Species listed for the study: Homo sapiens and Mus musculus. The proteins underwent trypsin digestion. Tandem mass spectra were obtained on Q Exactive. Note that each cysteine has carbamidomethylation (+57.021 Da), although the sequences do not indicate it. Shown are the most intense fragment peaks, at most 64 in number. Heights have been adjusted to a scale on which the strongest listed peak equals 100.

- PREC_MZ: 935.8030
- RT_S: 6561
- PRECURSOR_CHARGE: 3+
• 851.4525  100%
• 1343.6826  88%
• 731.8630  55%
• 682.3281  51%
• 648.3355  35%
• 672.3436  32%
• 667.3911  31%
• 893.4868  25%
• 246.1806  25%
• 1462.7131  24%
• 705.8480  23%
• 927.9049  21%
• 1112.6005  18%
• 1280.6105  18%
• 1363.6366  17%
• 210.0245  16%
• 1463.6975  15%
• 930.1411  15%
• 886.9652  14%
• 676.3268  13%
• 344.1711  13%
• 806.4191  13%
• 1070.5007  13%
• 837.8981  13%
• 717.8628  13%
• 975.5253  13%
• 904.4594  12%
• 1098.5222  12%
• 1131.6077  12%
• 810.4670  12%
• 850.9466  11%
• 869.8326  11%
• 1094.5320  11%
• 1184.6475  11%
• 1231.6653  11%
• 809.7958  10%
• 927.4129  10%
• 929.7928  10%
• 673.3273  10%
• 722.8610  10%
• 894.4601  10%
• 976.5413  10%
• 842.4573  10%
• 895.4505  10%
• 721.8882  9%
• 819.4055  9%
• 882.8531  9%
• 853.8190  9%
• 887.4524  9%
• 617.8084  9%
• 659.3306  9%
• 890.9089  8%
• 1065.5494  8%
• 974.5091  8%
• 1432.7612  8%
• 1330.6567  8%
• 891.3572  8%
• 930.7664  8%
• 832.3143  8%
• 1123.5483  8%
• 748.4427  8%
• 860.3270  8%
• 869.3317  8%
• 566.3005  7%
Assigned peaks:
246.1806  y2
676.3268  y5
1131.6077  y9
566.3005  y9^2+
1343.6826  y11
672.3436  y11^2+
721.8882  y12^2+
667.3911  b6
893.4868  b8
617.8084  b11^2+
1363.6366  b12
682.3281  b12^2+
1462.7131  b13
731.8630  b13^2+
837.8981  b15^2+
887.4524  b16^2+
1065.5494  b19^2+
1280.6105  b22^2+
673.3273  b12-H2O^2+
722.8610  b13-H2O^2+
929.7928  prec-H2O^3+
930.1411  prec-NH3^3+
Interpretation: GPLRKDPEPEDEVPDVKLDWEDVK
Estimated confidence: high
Could also be: -
PTMs: none; Monoisotopic mass: 2804.3869 Da; Intensity explained: 46%; Bonds covered: 9 of 23; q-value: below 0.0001; Protein match: Small ribosomal subunit protein uS5m (MRPS5, P82675); Residues: 389-412; Organism: Homo sapiens